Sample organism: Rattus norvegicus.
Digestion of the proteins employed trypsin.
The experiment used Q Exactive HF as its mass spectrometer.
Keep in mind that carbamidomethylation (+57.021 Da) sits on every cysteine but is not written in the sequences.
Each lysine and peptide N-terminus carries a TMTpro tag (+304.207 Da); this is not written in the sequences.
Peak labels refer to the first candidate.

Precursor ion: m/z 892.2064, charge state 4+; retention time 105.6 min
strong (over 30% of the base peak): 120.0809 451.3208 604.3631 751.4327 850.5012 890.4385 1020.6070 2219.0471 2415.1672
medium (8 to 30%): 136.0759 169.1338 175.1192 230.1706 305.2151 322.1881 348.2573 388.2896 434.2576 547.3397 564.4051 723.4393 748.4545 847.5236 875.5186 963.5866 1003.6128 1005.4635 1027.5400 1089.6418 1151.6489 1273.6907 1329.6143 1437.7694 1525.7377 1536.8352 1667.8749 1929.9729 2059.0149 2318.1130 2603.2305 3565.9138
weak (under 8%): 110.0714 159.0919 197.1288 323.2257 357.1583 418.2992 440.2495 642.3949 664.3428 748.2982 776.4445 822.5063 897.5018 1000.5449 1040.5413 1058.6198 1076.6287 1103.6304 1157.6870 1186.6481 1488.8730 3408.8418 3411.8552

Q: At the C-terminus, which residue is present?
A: Arginine, R.

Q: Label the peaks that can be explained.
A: 175.1192 is y1 +R, 322.1881 is y2 +F, 664.3428 is y5 +VQD, 890.4385 is y7 +PE, 1005.4635 is y8 +D, 1437.7694 is y9 +K, 1536.8352 is y10 +V, 1667.8749 is y11 +M, 1929.9729 is y13 +FD, 2059.0149 is y14 +E, 2219.0471 is y15 +C, 2318.1130 is y16 +V, 2415.1672 is y17 +P, 2603.2305 is y19 +GM, 434.2576 is b1 +E, 547.3397 is b2 +I, 604.3631 is b3 +G, 751.4327 is b4 +F, 850.5012 is b5 +V, 963.5866 is b6 +I, 1020.6070 is b7 +G, 1151.6489 is b8 +M, 723.4393 is a4, 822.5063 is a5, 169.1338 is PV-CO internal, 197.1288 is PV internal, 357.1583 is PVC internal, 748.2982 is PVCEFD internal, 120.0809 is imm(F), 305.2151 is intact tag

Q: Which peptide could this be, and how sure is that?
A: EIGFVIGMPVCEFDMVKDPEVQDFR (confidence 0.99)

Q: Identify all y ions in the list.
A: y1, y2, y5, y7, y8, y9, y10, y11, y13, y14, y15, y16, y17 and y19.

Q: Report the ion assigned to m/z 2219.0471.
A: Ion y15 is the peak at m/z 2219.0471: the last 15 residues (CEFDMVKDPEVQDFR), charge 1+.

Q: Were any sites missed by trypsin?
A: The sequence shows 1: after K17.